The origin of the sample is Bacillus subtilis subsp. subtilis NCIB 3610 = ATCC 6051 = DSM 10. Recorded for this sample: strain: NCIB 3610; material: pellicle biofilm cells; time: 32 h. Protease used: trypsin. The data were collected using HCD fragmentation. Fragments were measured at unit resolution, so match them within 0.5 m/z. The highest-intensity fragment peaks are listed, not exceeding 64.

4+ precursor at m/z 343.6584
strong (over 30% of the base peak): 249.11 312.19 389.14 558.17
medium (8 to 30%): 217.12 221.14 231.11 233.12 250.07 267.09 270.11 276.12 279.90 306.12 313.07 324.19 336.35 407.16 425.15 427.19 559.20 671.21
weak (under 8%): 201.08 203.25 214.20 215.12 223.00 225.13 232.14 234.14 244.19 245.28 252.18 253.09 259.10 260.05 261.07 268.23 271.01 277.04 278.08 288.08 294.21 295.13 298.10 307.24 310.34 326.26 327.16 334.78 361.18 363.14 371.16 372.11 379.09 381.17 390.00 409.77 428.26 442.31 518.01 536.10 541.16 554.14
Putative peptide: EHGTEFLMDHR
Conf.: firm, 99%
Calculated mass: 1370.6037 Da | Bonds covered: 8 of 10 | Source protein: Asparagine--tRNA ligase (asnS, P39772) | Position in protein: 107-117 | Taxon: Bacillus subtilis | Measured neutral mass: 1370.604 Da | Residues the ladder does not order: E1-H2, H10-R11
Marked peaks: y2 = 312.19 | y3 = 427.19 | y4 = 558.17 | y4++ = 279.90 | y5 = 671.21 | y5++ = 336.35 | b2 = 267.09 | b3 = 324.19 | b4 = 425.15 | b5 = 554.14 | b2-H2O = 249.11 | b3-H2O = 306.12 | b4-H2O = 407.16 | y3 isotope = 428.26 | y4 isotope = 559.20